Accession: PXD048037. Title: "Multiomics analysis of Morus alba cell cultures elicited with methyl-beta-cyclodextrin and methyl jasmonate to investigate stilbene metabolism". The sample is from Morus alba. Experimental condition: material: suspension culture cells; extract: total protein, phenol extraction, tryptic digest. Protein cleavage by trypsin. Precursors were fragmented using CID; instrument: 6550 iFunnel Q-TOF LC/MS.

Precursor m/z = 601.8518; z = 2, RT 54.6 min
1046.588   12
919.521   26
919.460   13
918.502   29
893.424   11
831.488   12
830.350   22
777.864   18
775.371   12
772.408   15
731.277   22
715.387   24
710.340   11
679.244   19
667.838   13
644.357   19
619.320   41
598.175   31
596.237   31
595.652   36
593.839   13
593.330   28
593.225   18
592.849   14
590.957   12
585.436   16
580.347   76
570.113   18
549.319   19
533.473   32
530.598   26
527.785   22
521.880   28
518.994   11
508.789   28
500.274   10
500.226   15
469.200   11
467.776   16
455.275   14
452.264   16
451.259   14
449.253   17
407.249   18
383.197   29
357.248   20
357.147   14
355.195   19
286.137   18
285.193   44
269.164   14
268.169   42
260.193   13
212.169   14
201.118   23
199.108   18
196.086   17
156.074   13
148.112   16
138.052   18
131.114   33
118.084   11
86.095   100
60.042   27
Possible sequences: no reliable match